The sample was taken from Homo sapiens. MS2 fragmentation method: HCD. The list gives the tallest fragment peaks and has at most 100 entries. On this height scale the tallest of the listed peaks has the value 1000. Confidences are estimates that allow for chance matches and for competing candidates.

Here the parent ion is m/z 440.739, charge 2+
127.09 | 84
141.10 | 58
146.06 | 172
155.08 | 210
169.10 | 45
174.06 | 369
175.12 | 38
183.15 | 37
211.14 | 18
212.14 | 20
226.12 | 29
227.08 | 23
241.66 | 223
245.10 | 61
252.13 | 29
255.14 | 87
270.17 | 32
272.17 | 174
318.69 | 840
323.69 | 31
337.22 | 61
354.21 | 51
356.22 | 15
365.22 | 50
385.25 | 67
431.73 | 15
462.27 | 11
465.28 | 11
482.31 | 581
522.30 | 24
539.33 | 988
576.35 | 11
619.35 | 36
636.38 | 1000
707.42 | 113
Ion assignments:
  127.09 int. PG-CO
  141.10 int. AP-CO
  146.06 a1
  155.08 int. PG
  169.10 int. AP
  174.06 b1
  175.12 y1
  183.15 int. PL-CO
  211.14 int. PL
  226.12 int. APG
  227.08 b2-H2O
  241.66 y4^2
  245.10 b2
  252.13 int. PGP
  255.14 y2-NH3
  270.17 y5^2
  272.17 y2
  318.69 y6^2
  354.21 y7^2
  365.22 int. PGPL
  385.25 y3
  431.73 prec-H2O^2
  462.27 int. PGPLP
  465.28 y4-NH3
  482.31 y4
  522.30 y5-NH3
  539.33 y5
  619.35 y6-NH3
  636.38 y6
  707.42 y7
Best hit: (+42.01)-MAPGPLPR
Estimated confidence: 99%
Modifications: acetylation on the N-terminus
Chemical formula: C39H65N11O10S
Monoisotopic mass: 879.4637 Da
Bond coverage: 7 of 7
Protein: Tripartite motif-containing protein 16 (TRIM16, O95361)
Taxon: Homo sapiens
Residues whose order the peaks leave open: none